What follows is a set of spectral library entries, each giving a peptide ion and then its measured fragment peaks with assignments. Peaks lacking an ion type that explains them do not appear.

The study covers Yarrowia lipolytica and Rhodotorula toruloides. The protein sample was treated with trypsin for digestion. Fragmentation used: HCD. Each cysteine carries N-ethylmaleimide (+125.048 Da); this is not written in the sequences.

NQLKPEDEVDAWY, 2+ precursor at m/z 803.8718
1251.560 <3> = y10; 1239.590 <48> = b11; 1222.564 <6> = b11-NH3; 1221.580 <4> = b11-H2O
1211.594 <5> = a11; 1168.558 <10> = b10; 1053.524 <6> = b9; 954.454 <8> = b8
937.429 <3> = b8-NH3; 685.271 <9> = internal-PEDEVD; 620.303 <3> = b11++; 584.781 <18> = b10++
570.246 <5> = internal-PEDEV; 527.270 <3> = b9++; 484.296 <2> = b4; 477.733 <5> = b8++
471.176 <5> = internal-PEDE; 373.153 <3> = internal-DAW; 368.162 <15> = y2; 356.194 <16> = b3
342.131 <4> = internal-PED; 258.124 <7> = internal-AW; 243.109 <28> = b2; 242.186 <3> = internal-LK
230.129 <3> = internal-AW-CO; 226.083 <6> = b2-NH3; 215.102 <2> = internal-VD; 187.070 <2> = internal-DA
182.082 <2> = y1; 159.092 <100> = imm(W); 136.076 <3> = imm(Y)
Reliability: 99%